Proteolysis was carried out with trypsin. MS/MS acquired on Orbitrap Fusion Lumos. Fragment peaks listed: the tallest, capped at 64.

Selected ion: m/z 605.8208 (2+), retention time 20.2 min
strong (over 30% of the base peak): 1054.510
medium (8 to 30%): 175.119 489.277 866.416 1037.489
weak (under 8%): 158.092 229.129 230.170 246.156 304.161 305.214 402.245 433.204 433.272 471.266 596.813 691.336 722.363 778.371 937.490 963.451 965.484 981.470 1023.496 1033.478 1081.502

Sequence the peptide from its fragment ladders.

In neutral form, the 2+ precursor at m/z 605.8208 has a mass of 1209.627 Da.

y series, C-terminal residue first, counted from water plus a proton (19.018):
y1 175.119: +156.101 = R
y2 246.156: +71.037 = A
y(n) 402.245: +156.089 = a gap (could be R, or G + V, in either order)
y(n) 489.277: +87.032 = S
y(n) 691.336: +202.059 = a gap (could be A + M, or D + S, in either order)
y(n) 778.371: +87.035 = S
MH+ minus the last y ion: 432.26 = Q with the terminal +304.21

The b-ion series, read from the N-terminus, with a start of 1.007 (one proton):
b1 433.272: +432.265 = Q with the terminal +304.21
b(n) 722.363: +289.091 = a gap (could be C(+57.02) + E, in either order)
b(n) 866.416: +144.053 = a gap (could be G + S, in either order)
b(n) 965.484: +99.068 = V
Going from the last b ion to the whole peptide (MH+ minus water): 227.14 = a gap (could be A + R, or L/I + N, or Q + V, in either order)

Joining the ladders at b 866.416 and y 402.245: 57.02 = G

Result: [TMTpro]-QS(202.059 Da)SGVAR, incomplete where a mass is shown.

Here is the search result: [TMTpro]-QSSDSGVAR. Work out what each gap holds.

The gap of 202.059 is SD, calculated 202.059.
Total: 1209.627 Da calculated, 1209.627 Da from the precursor.

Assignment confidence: 99%
Fragment ions: y1 175.119, y2 246.156, y4 402.245, y5 489.277, y7 691.336, y8 778.371, b1 433.272, b4 722.363, b6 866.416, b7 965.484, y1-NH3 158.092, y2-NH3 229.129, y5-H2O 471.266, a7 937.490, prec-H2O^2+ 596.813, tag ion 305.214